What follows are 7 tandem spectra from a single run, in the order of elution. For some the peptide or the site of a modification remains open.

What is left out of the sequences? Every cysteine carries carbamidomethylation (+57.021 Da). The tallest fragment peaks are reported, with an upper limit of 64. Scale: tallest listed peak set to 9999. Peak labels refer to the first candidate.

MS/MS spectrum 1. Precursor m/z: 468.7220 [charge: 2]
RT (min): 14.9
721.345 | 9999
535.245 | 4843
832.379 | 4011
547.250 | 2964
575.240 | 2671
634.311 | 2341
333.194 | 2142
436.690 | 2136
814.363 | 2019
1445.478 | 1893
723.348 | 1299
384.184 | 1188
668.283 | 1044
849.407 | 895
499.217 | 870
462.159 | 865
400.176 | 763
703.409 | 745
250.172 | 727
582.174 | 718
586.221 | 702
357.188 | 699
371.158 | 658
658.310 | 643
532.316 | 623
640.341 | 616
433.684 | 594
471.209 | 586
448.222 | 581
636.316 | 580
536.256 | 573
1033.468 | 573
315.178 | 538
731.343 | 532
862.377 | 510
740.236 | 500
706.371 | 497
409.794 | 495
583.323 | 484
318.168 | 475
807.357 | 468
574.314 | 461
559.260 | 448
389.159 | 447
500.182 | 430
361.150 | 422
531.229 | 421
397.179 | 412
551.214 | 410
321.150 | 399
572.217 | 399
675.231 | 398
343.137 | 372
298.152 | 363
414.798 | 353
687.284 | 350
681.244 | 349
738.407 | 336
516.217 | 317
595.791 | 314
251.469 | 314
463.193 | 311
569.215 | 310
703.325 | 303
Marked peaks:
333.194,y2
448.222,y3
535.245,y4
634.311,y5
721.345,y6
849.407,y7
315.178,y2-H2O
703.325,y6-H2O
832.379,y7-NH3
384.184,b4-H2O
471.209,b5-H2O
Shortlist:
1. SQSVSDWK (prob. 0.99)
Error: -5.8 ppm

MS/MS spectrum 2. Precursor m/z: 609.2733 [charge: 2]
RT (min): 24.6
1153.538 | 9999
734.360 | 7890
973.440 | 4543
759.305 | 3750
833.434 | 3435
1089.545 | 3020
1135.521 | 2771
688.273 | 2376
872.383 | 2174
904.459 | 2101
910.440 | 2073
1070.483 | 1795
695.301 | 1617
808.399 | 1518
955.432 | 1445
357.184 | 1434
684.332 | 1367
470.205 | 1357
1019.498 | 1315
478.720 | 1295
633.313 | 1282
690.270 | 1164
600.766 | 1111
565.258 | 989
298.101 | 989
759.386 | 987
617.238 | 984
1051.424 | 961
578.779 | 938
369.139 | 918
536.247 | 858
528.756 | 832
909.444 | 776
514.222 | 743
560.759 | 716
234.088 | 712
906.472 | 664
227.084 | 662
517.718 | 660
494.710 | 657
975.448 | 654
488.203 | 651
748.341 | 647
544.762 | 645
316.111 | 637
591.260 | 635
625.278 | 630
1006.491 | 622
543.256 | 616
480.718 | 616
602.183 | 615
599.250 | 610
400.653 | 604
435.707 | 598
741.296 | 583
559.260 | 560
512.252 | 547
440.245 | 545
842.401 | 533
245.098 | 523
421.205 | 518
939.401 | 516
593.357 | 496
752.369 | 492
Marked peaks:
470.205,y3
617.238,y4
688.273,y5
759.305,y6
872.383,y7
973.440,y8
1070.483,y9
245.098,b2
748.341,b7
808.399,y7-CH4SO
909.444,y8-CH4SO
955.432,y8-H2O
478.720,y8-NH3++
1006.491,y9-CH4SO
227.084,b2-H2O
512.252,b5-H2O
684.332,b7-CH4SO
600.766,prec-NH3++
Shortlist:
1. M(ox)PTIAAM(ox)CYK (prob. 0.50)
2. M(ox)PTLAAM(ox)CYK (prob. 0.50)

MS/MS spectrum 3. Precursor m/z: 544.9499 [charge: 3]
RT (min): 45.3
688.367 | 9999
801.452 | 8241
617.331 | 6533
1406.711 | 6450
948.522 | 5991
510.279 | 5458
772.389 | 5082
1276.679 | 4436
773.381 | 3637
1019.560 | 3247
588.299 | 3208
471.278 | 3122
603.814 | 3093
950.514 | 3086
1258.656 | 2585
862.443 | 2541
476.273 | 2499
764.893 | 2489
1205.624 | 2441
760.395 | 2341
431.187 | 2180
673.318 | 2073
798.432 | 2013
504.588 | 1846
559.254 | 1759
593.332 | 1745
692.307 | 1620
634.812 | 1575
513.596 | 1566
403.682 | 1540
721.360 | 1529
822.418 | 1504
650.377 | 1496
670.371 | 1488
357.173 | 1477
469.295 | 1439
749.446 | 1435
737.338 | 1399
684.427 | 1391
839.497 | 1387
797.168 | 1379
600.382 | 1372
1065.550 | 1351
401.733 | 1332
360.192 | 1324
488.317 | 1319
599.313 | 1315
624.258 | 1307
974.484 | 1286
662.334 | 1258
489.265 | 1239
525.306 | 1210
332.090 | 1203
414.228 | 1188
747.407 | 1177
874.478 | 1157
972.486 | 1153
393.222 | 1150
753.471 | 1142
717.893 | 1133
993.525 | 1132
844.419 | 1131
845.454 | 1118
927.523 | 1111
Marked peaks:
617.331,y5
688.367,y6
801.452,y7
948.522,y8
1019.560,y9
510.279,y9++
1205.624,y11
1276.679,y12
357.173,b3
599.313,y5-H2O
670.371,y6-H2O
1258.656,y12-H2O
721.360,b14-NH3++
Shortlist:
1. NLEAGEAFLAENAKR (prob. 0.99)
Error: +0.7 ppm

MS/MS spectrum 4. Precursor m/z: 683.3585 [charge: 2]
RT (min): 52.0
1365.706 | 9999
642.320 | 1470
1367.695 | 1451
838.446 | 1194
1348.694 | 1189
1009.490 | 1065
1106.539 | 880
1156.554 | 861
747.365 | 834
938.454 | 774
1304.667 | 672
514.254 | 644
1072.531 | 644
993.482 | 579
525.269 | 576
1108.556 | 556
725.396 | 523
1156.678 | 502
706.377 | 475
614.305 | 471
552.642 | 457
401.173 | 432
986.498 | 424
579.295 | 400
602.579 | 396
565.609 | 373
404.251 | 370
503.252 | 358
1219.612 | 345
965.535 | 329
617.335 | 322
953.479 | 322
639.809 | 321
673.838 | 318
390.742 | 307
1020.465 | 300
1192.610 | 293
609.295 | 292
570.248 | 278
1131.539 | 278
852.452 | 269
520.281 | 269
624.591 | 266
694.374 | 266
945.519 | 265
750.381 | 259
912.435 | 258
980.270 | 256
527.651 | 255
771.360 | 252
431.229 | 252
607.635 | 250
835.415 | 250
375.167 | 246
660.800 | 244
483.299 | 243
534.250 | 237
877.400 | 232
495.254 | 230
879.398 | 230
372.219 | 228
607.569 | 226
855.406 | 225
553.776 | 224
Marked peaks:
852.452,y7
965.535,y8
401.173,b3
514.254,b4
642.320,b5
838.446,b7
1072.531,b9
1219.612,b10
706.377,y6-H2O
835.415,y7-NH3
1365.706,prec
Shortlist:
1. REDLQPVFSFK (prob. 0.90)
Error: -4.7 ppm

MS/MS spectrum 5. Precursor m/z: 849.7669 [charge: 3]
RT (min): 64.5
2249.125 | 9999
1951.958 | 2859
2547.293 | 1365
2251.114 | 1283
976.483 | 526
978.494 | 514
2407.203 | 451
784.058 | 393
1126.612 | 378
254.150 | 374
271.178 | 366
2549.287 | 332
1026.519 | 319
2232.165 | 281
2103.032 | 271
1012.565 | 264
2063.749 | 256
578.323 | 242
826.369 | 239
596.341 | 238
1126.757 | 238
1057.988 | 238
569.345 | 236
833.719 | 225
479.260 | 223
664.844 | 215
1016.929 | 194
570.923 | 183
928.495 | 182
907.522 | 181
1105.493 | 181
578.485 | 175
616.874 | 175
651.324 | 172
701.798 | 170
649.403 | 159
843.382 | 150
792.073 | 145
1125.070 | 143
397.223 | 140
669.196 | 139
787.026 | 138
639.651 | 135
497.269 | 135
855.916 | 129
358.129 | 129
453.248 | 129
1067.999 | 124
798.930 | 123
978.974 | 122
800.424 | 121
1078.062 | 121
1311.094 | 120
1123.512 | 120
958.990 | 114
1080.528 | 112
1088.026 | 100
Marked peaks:
1012.565,y9
1126.612,y10
664.844,y12++
1951.958,y19
976.483,y19++
2249.125,y22
1125.070,y22++
497.269,b6
596.341,b7
271.178,y5-NH3++
479.260,b6-H2O
578.323,b7-H2O
2547.293,prec
254.150,GVP internal
Shortlist:
1. AAGVPTVPGSDGPLSDNPDEIRAIAK (prob. 0.60)
2. something else (prob. 0.40)

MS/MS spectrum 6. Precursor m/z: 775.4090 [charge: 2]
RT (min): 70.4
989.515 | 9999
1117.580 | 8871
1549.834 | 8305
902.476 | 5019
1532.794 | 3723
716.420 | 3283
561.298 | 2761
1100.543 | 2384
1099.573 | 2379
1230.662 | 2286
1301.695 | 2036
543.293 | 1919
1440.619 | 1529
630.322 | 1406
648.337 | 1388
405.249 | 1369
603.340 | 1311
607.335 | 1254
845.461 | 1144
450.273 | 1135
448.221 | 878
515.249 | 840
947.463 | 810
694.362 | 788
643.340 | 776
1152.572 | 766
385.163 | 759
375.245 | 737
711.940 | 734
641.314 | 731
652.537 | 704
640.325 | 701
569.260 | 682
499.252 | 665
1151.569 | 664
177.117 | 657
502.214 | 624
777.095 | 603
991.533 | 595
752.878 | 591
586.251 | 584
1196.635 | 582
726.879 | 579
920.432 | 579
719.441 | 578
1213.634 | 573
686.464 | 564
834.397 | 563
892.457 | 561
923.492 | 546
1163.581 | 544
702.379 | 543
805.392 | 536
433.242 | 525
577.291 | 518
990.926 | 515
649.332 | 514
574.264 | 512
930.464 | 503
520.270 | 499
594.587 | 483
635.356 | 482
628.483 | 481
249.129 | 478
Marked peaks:
603.340,y5
716.420,y6
845.461,y7
902.476,y8
989.515,y9
1117.580,y10
1230.662,y11
1301.695,y12
433.242,b4
561.298,b5
648.337,b6
834.397,b8
947.463,b9
1099.573,y10-H2O
1100.543,y10-NH3
1213.634,y11-NH3
543.293,b5-H2O
630.322,b6-H2O
930.464,b9-NH3
405.249,a4
Shortlist:
1. FTALQSGEIDILSR (prob. 0.99)
Error: -7.3 ppm

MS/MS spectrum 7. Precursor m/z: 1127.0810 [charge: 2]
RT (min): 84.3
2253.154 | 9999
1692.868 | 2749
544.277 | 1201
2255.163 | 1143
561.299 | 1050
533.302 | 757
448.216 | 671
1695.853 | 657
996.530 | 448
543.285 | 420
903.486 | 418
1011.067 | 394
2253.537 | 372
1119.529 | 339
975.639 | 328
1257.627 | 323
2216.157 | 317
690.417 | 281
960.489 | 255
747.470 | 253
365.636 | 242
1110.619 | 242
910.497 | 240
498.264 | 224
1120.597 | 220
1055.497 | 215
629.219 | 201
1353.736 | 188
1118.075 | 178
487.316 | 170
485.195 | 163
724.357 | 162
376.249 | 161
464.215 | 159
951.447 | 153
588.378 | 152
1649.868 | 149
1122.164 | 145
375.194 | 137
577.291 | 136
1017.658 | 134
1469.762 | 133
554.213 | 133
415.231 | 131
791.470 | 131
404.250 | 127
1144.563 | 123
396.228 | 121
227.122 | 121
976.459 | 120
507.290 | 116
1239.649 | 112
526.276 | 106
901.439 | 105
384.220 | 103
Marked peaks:
487.316,y4
588.378,y5
996.530,y9
1692.868,y16
903.486,y17++
960.489,y18++
448.216,b4
561.299,b5
901.439,b8
1144.563,b11
1257.627,b12
543.285,b5-H2O
544.277,b5-NH3
1239.649,b12-H2O
533.302,a5
1118.075,prec-H2O++
2253.154,prec
485.195,PQDGS internal
Shortlist:
1. FSVNIPQDGSVISGYTTIINK (prob. 0.90)
Error: -9.5 ppm

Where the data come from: Digested with trypsin. Mass spectrometer: timsTOF Pro.